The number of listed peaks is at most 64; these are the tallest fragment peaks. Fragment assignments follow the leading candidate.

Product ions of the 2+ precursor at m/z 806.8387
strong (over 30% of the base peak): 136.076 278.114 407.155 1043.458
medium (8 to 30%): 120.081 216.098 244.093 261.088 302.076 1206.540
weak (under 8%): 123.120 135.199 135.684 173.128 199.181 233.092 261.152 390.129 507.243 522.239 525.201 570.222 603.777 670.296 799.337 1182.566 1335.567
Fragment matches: y5 507.243, y6 670.296, y7 799.337, y9 1043.458, y9^2+ 522.239, y10 1206.540, y10^2+ 603.777, y11 1335.567, b2 278.114, b3 407.155, b4 570.222, b2-17 261.088, b3-17 390.129, internal-NE-28 216.098, internal-NE 244.093, imm. F 120.081, imm. Y 136.076
Proposed peptide: YNEYPFEYSGGMR (prob. 99%)
Modifications: none | Monoisotopic mass: 1611.6664 Da | Error: -2.2 ppm | Cleavages seen: 6 of 12 | Protein: Oligopeptide transport ATP-binding protein AmiE (BSQ49_05405, A0A3S6QXI9) | Location: 151-163 | Protein's organism: Liquorilactobacillus hordei | Order taken from the database: Y1-N2, P5-F6, S9-R13

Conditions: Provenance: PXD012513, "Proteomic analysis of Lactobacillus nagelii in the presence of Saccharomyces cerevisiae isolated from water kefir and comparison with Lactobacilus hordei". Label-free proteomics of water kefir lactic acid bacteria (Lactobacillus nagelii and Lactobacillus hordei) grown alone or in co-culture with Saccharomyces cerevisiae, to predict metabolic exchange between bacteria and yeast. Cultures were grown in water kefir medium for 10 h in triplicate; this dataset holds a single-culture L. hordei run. The sample: organism: Liquorilactobacillus hordei; strain: TMW 1.1822; material: whole culture cells; treatment: none (single culture); time: 10 hour; medium: water kefir medium. For digestion, trypsin was used. The fragmentation method was HCD, and the measurements were made on Q Exactive HF.